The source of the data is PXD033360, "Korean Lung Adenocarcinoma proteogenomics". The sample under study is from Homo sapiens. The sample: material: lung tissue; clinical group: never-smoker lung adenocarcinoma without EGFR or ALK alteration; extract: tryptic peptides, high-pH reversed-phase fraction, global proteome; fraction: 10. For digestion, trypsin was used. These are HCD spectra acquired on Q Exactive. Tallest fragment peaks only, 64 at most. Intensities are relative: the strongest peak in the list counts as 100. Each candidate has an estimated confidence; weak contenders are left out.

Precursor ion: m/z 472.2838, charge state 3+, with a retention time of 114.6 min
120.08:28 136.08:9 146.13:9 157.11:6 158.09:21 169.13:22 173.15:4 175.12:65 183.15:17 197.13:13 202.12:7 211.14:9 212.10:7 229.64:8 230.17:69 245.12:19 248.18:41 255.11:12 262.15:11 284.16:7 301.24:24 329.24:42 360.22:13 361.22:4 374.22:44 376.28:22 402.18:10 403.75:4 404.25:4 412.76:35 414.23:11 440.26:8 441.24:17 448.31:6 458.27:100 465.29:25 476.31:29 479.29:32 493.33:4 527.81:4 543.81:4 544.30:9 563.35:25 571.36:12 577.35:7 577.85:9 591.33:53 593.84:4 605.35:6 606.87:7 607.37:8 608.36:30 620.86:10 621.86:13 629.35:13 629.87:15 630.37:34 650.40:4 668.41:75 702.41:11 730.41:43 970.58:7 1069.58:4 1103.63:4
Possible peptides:
* (tmt)-VFDRPLPVSR | 99%
Mods: a TMT 6/10/11-plex tag on the N-terminus | Chemical formula: C62[13C]4H108N17[15N]O16 | Precursor error: +0.0 ppm | Cleavages seen: 9 of 9 | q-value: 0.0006 | Species: Homo sapiens | Peptide ends: one end was not made by the enzyme | Order not shown by the fragments: none
Peak annotations: F immonium (120.08), y1-H2O (157.11), y1-NH3 (158.09), internal PV-CO (169.13), y1 (175.12), internal PL-CO (183.15), internal PV (197.13), internal PL (211.14), y4 2+ (229.64), cleaved tag (230.17), y2-NH3 (245.12), y2 (262.15), internal PVS (284.16), a1 (301.24), b1 (329.24), y3 (361.22), b4 2+ (374.22), y7-H2O 2+ (403.75), y7-NH3 2+ (404.25), y7 2+ (412.76), b5-NH3 2+ (414.23), y4-H2O (440.26), y4-NH3 (441.24), a2 (448.31), y4 (458.27), b2 (476.31), b6 2+ (479.29), b7 2+ (527.81), y9 2+ (543.81), y5 (571.36), b8 2+ (577.35), b8 2+ isotope (577.85), b3 (591.33), y6-H2O (650.40), y6 (668.41), b4-NH3 (730.41), y9-NH3 (1069.58)